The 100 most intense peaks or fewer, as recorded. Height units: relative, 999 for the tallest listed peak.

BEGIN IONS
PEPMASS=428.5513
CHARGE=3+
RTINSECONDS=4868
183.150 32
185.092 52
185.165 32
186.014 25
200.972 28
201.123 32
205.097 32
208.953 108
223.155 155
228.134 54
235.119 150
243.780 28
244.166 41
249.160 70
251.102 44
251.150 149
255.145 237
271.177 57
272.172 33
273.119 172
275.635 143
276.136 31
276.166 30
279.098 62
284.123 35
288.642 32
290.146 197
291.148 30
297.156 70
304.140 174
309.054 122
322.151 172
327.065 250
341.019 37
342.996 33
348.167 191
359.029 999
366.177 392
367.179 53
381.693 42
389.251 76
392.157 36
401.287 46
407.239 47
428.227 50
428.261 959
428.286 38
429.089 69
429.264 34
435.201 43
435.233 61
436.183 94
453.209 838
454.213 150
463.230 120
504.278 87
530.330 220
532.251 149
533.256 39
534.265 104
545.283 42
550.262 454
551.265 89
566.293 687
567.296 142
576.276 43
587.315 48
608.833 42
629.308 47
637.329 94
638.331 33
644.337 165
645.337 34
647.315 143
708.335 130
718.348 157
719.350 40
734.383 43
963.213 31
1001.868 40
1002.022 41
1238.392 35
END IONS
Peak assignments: 290.146 y2+, 453.209 y3+, 566.293 y4+, 637.329 y5+, 734.383 y6+, 185.092 b2+, 322.151 b3+, 435.233 b4+, 550.262 b5+, 275.635 b5++, 647.315 b6+, 718.348 b7+, 273.119 y2-NH3+, 435.201 y3-H2O+, 436.183 y3-NH3+, 304.140 b3-H2O+, 532.251 b5-H2O+, 629.308 b6-H2O+, 407.239 a4+, 223.155 int(HI-CO), 235.119 int(PH), 251.102 int(YD-CO), 251.150 int(HI), 279.098 int(YD), 284.123 int(DPA), 366.177 int(HID), 463.230 int(PHID), 276.136 b5++ isotope, 291.148 y2+ isotope, 367.179 int(HID) isotope, 454.213 y3+ isotope, 533.256 b5-H2O+ isotope, 551.265 b5+ isotope, 567.296 y4+ isotope, 638.331 y5+ isotope, 719.350 b7+ isotope
What it could be:
#1 SPHIDPALYDR - confident, 99%
Modified residues: none; Chemical formula: C57H86N16O18; Calculated mass: 1282.6306 Da; Error: +1.1 ppm; Backbone bonds with an ion: 8 of 10; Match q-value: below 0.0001; Measured neutral mass: 1282.632 Da; Residues the ladder does not order: S1-P2, D10-R11

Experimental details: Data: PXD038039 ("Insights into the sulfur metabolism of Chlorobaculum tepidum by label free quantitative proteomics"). The sample analysed here came from Chlorobaculum tepidum TLS. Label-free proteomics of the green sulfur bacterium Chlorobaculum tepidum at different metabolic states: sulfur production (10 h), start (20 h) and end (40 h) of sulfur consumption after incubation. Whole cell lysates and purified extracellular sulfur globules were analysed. The sample: material: whole cell lysate; time: 40 hours post incubation. The protease used was trypsin. The fragments were produced by HCD.